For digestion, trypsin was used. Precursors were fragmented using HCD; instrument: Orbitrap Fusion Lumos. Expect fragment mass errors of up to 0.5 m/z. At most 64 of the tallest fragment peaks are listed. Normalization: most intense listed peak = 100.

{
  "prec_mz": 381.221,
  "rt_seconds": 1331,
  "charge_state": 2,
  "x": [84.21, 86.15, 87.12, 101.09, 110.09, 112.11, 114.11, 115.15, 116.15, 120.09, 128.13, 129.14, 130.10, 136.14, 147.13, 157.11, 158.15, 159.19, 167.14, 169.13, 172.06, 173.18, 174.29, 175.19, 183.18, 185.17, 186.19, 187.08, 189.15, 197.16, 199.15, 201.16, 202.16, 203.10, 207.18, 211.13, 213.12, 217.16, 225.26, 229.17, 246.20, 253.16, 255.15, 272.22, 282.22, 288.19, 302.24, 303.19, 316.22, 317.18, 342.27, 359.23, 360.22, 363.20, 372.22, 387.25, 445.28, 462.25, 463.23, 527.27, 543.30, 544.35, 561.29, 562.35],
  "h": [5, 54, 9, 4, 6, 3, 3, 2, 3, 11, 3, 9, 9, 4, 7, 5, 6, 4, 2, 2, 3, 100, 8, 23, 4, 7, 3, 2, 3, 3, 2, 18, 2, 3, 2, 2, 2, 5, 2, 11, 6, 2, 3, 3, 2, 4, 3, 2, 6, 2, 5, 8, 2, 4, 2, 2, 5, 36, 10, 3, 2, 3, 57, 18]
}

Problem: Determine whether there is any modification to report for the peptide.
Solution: Modifications to report: none.

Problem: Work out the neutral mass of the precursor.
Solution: 760.427 Da, obtained as 2 × (m/z − 1.00728).

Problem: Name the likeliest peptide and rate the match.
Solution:
1. SLVCLAR | 0.99

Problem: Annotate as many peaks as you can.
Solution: 175.19 y1, 246.20 y2, 359.23 y3, 462.25 y4, 561.29 y5, 201.16 b2, 157.11 y1-H2O, 158.15 y1-NH3, 229.17 y2-NH3, 342.27 y3-NH3, 445.28 y4-NH3, 544.35 y5-NH3, 183.18 b2-H2O, 282.22 b3-H2O, 173.18 a2, 272.22 a3, 86.15 L/I immonium, 360.22 y3 isotope, 463.23 y4 isotope, 562.35 y5 isotope

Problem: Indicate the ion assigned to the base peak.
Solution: You are looking at a2 at m/z 173.18, which corresponds to the first 2 residues (SL), charge 1+, minus CO.

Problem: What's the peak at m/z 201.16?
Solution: The identity of the m/z 201.16 peak is b2: the first 2 residues (SL), charge 1+.